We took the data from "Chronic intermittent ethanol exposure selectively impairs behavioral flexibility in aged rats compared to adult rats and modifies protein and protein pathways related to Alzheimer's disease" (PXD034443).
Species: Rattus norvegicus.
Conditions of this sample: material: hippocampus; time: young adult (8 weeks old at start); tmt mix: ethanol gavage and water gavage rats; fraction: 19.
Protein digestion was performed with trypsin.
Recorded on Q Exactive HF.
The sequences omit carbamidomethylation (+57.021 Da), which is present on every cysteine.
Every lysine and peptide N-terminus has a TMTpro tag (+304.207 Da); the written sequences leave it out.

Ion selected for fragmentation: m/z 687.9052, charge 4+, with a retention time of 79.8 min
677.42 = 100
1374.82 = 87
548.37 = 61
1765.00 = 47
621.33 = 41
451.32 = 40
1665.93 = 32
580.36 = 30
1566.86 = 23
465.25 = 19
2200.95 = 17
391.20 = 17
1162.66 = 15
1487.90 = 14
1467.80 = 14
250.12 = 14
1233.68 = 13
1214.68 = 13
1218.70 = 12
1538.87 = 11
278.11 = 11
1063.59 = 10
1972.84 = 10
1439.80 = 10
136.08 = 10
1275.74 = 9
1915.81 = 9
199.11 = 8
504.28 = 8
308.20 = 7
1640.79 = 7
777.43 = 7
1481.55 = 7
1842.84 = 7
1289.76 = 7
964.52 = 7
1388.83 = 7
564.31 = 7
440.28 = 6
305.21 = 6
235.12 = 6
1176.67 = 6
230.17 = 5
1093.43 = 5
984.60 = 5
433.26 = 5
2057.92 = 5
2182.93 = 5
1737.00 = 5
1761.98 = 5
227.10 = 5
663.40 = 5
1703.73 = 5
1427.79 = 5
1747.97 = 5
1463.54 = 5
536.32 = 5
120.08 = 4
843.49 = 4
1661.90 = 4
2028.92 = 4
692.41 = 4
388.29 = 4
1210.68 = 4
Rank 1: NYLLVYYPHVVVPPLPEK
Reliability: 90%
Also possible: none
Modifications: only the fixed ones | Chemical formula: C122[13C]14H208N24[15N]4O31 | Monoisotopic mass: 2747.5911 Da | Error: +0.2 ppm | Bonds covered: 8 of 17 | Order not shown by the fragments: N1-Y7, P8-H9, P13-L15
Interpreted peaks:
- 451.32: y(1)+
- 580.36: y(2)+
- 677.42: y(3)+
- 984.60: y(6)+
- 1233.68: b(7)+
- 1467.80: b(9)+
- 1566.86: b(10)+
- 1665.93: b(11)+
- 1765.00: b(12)+
- 564.31: b(2)-H2O+
- 1747.97: b(12)-NH3+
- 1439.80: a(9)+
- 1538.87: a(10)+
- 1737.00: a(12)+
- 308.20: int. PPL
- 433.26: int. PHVV
- 136.08: Imm-Y
- 305.21: tag ion